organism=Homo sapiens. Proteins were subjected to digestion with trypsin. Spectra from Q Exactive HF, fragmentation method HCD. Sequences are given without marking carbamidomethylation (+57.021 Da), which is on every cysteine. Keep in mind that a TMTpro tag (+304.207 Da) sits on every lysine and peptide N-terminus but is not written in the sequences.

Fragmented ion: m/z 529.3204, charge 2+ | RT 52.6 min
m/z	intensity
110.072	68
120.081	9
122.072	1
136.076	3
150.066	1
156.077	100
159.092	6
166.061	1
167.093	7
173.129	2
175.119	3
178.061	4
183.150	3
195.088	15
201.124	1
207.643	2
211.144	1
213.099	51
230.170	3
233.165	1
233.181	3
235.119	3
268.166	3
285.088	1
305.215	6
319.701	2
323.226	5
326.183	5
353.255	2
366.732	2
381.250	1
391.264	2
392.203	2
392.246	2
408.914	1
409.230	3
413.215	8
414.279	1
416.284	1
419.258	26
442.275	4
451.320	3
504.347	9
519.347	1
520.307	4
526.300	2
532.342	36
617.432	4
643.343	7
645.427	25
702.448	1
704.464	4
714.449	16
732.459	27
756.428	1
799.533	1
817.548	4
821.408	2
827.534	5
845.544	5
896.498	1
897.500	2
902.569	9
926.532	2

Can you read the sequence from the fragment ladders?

Charge 2+ and m/z 529.3204 put the neutral mass of the precursor at 1056.626 Da.

y ladder, read from the C-terminal end, beginning with water plus a proton (19.018):
y1 156.077: +137.059 = H
y2 213.099: +57.022 = G
y3 326.183: +113.084 = L/I
y4 413.215: +87.032 = S
y5 526.300: +113.085 = L/I
Last y -> MH+ (whole peptide): 531.33 = possibly A + R, or L/I + N, or Q + V, after taking off the terminal +304.21 (order not shown)

b series read N-terminus first; origin at a proton (1.007):
b1 419.258: +418.251 = N with the terminal +304.21
b2 532.342: +113.084 = L/I
b3 645.427: +113.085 = L/I
b4 732.459: +87.032 = S
b5 845.544: +113.085 = L/I
b6 902.569: +57.025 = G
The gap from the last b ion to the whole peptide (MH+, less water) is 137.05, which corresponds to H

Answer: the peptide is NLLSLGH, with calculated mass 1056.625 Da. The ladders do not distinguish L from I.

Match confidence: 99%
What each peak is:
mz,ion
110.072,immonium H
156.077,y1
173.129,LS-CO internal
195.088,y2-H2O
201.124,LS internal
213.099,y2
305.215,whole tag
326.183,y3
391.264,a1
413.215,y4
419.258,b1
504.347,a2
526.300,y5
532.342,b2
617.432,a3
645.427,b3
704.464,a4
714.449,b4-H2O
732.459,b4
817.548,a5
827.534,b5-H2O
845.544,b5
902.569,b6